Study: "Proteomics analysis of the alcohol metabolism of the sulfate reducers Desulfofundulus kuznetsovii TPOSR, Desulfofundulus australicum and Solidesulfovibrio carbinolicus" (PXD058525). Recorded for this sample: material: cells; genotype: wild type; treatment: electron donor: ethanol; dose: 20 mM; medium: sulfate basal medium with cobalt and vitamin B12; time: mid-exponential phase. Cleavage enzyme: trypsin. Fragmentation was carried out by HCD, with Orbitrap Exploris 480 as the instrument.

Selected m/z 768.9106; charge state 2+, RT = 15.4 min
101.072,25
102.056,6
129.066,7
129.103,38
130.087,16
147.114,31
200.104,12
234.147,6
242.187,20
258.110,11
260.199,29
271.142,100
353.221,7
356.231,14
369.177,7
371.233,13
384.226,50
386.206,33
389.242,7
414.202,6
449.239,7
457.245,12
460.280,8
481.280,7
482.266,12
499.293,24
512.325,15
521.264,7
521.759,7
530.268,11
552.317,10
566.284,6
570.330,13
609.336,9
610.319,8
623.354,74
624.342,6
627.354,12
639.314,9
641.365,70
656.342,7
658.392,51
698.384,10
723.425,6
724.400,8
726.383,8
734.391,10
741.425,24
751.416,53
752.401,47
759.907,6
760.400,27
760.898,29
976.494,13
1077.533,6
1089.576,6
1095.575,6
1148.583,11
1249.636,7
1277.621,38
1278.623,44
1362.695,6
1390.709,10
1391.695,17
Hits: {"LTRFNENTTAELK": "firm, 99%"}
PTMs: none | Formula: C66H109N19O23 | Calculated mass: 1535.7944 Da | Precursor mass error: +8.0 ppm | Intensity explained: 31% | Cleavages seen: 5 of 12 | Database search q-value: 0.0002 | Protein match: Peptidase S41 (C3Y92_08040, A0A4V0YQR1) | Location: 197-209 | Order not fixed by the main ion series: L1-T8
Labelled peaks: y1 = 147.11 | y2 = 260.20 | y3 = 389.24 | y4 = 460.28 | b8 = 976.49 | b9 = 1077.53 | b10 = 1148.58 | b11 = 1277.62 | b11^2 = 639.31 | b12 = 1390.71 | y1-H2O = 129.10 | y1-NH3 = 130.09 | y2-H2O = 242.19 | y3-H2O = 371.23 | b9-H2O^2 = 530.27 | b10-NH3^2 = 566.28 | precursor-H2O^2 = 759.91 | precursor-NH3^2 = 760.40 | immonium E = 102.06 | precursor-NH3^2 M+1 = 760.90 | b11 M+1 = 1278.62